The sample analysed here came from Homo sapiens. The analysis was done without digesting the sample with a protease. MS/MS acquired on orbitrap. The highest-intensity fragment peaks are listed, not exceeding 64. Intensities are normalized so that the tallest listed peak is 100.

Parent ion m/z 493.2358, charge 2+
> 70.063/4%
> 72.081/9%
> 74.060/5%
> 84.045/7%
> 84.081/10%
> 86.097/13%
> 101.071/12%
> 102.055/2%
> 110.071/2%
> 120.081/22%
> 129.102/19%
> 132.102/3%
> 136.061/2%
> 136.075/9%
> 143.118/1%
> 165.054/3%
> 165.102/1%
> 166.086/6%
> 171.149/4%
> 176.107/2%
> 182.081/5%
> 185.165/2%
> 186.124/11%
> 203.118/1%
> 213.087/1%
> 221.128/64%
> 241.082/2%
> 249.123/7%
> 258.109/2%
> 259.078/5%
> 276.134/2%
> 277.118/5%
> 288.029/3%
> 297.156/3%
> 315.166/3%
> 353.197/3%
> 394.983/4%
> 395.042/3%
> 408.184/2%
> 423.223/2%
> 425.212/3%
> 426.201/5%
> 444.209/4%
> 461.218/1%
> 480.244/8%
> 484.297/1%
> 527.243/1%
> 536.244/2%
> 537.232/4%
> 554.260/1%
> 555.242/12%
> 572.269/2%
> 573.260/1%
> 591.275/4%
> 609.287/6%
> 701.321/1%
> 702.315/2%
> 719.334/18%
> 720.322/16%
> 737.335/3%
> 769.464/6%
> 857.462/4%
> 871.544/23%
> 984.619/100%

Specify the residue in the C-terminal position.
F = phenylalanine.

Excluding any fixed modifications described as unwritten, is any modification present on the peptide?
No reportable modification.

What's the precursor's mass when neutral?
Subtract 1.00728 from the m/z and multiply the result by 2: 984.457 Da.

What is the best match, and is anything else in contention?
TFQEGKEF, probability 0.99

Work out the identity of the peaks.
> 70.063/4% [?]
> 72.081/9% [?]
> 74.060/5% [a1+]
> 84.045/7% [imm. E-H2O]
> 84.081/10% [imm. K-NH3]
> 86.097/13% [?]
> 101.071/12% [imm. Q]
> 102.055/2% [imm. E]
> 110.071/2% [?]
> 120.081/22% [imm. F]
> 129.102/19% [?]
> 132.102/3% [?]
> 136.061/2% [?]
> 136.075/9% [?]
> 143.118/1% [?]
> 165.054/3% [?]
> 165.102/1% [?]
> 166.086/6% [y1+]
> 171.149/4% [?]
> 176.107/2% [?]
> 182.081/5% [?]
> 185.165/2% [?]
> 186.124/11% [?]
> 203.118/1% [?]
> 213.087/1% [?]
> 221.128/64% [a2+]
> 241.082/2% [?]
> 249.123/7% [b2+]
> 258.109/2% [?]
> 259.078/5% [?]
> 276.134/2% [?]
> 277.118/5% [y2-H2O+]
> 288.029/3% [?]
> 297.156/3% [int(EGK-H2O)]
> 315.166/3% [int(EGK)]
> 353.197/3% [?]
> 394.983/4% [?]
> 395.042/3% [?]
> 408.184/2% [?]
> 423.223/2% [y3+]
> 425.212/3% [?]
> 426.201/5% [?]
> 444.209/4% [int(EGKE)]
> 461.218/1% [?]
> 480.244/8% [y4+]
> 484.297/1% [?]
> 527.243/1% [?]
> 536.244/2% [?]
> 537.232/4% [?]
> 554.260/1% [?]
> 555.242/12% [?]
> 572.269/2% [?]
> 573.260/1% [?]
> 591.275/4% [y5-H2O+]
> 609.287/6% [y5+]
> 701.321/1% [?]
> 702.315/2% [?]
> 719.334/18% [y6-H2O+]
> 720.322/16% [y6-NH3+]
> 737.335/3% [?]
> 769.464/6% [?]
> 857.462/4% [?]
> 871.544/23% [?]
> 984.619/100% [?]

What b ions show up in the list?
b2.

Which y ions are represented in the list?
y1, y3, y4 and y5.

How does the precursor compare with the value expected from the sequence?
By calculation the m/z is 493.2349, which means an error of +1.8 ppm.